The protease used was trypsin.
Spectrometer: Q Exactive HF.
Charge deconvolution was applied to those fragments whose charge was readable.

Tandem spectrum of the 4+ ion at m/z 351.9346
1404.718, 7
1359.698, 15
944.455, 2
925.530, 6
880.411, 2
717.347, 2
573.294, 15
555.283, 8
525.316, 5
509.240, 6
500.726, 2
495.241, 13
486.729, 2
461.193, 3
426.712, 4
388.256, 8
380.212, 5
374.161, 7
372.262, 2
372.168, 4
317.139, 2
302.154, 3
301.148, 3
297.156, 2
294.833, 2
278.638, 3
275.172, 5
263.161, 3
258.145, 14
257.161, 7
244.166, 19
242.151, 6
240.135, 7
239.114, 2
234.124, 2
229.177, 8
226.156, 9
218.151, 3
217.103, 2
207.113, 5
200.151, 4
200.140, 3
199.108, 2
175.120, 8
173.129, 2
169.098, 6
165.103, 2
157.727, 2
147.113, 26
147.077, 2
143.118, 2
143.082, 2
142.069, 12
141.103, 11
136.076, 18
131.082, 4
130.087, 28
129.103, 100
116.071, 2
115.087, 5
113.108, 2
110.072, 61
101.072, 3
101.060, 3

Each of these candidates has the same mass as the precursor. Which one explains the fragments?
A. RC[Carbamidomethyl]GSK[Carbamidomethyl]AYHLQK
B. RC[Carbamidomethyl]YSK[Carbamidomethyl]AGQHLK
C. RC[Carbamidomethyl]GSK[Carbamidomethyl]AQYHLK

Pick A, RC[Carbamidomethyl]GSK[Carbamidomethyl]AYHLQK.

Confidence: probable
Peak annotations:
Imm-Q: 101.072
Imm-H: 110.072
y1-H2O: 129.103
y1-NH3: 130.087
Imm-Y: 136.076
y1: 147.113
y2-H2O: 257.161
y2-NH3: 258.145
y4 2+: 263.161
y2: 275.172
b2: 317.139
int. AYH: 372.168
b3: 374.161
y6 2+: 380.212
y3: 388.256
b4: 461.193
b8-NH3 2+: 500.726
b8 2+: 509.240
y4: 525.316
b6: 717.347
b7: 880.411
p: 1404.718